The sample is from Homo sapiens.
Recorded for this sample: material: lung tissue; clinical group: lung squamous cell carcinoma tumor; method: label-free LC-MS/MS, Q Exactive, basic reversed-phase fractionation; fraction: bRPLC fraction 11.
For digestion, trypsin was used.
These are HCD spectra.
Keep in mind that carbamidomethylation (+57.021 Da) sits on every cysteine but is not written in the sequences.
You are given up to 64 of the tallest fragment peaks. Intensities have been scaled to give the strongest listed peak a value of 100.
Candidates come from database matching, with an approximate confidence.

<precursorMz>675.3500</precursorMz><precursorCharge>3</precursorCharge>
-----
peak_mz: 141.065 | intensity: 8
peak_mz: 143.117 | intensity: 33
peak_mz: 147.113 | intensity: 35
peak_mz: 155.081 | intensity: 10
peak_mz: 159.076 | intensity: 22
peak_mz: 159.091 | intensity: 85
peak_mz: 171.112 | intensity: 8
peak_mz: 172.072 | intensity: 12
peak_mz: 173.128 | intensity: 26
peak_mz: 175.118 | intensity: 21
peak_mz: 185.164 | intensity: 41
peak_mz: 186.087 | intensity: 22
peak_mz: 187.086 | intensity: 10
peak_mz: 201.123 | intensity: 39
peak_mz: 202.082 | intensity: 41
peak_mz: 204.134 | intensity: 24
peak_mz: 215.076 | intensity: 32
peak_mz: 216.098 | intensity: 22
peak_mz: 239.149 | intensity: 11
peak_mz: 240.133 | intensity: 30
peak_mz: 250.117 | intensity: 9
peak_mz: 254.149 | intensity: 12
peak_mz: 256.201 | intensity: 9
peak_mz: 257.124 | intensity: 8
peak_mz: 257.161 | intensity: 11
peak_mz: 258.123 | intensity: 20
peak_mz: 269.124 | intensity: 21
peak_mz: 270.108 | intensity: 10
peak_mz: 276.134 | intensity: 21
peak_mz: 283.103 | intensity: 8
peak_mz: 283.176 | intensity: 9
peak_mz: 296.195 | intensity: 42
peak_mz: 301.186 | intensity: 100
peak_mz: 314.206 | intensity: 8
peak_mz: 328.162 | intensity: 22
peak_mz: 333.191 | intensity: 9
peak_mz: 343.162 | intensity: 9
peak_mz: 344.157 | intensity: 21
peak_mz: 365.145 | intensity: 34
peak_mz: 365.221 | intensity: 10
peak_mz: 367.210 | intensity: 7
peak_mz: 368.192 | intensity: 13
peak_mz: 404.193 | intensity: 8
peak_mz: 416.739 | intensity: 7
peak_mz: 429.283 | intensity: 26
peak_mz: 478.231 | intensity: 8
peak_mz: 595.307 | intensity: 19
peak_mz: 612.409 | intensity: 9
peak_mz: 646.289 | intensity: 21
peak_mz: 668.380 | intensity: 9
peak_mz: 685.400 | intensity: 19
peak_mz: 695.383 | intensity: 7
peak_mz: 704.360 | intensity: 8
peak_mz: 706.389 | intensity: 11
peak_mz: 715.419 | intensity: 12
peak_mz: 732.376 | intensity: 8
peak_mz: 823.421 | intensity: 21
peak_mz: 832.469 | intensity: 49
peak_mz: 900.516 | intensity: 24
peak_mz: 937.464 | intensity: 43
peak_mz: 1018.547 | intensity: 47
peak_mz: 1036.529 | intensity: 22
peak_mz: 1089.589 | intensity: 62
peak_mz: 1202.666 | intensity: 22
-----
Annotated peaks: 301.186 y3; 159.091 imm W; 1089.589 y9; 832.469 y7; 1018.547 y8; 202.082 internal-SN; 201.123 internal-IS; 147.113 y1; 365.145 internal-SNY; 143.117 internal-GI-CO; 173.128 internal-IS-CO; 429.283 y4; 204.134 y2; 216.098 internal-SQ; 186.087 internal-QG; 159.076 b2; 1202.666 y10; 276.134 internal-FQ; 344.157 b4; 269.124 b3-H2O; 258.123 internal-AW; 685.400 y6; 257.161 internal-QK; 270.108 b3-NH3; 155.081 internal-PG; 283.176 y3-H2O; 668.380 y6-NH3; 171.112 internal-GI; 478.231 internal-ISNY; 141.065 b2-H2O; 257.124 internal-QQ; 404.193 internal-FQQ; 416.739 y7++
Best candidate: ASQGISNYLAWFQQKPGK as its M+1 isotope, probability 75% / ASQGISN(+0.98)YLAWFQQKPGK, probability 10%
Protein: Immunoglobulin kappa variable 1-16 (IGKV1-16, P04430)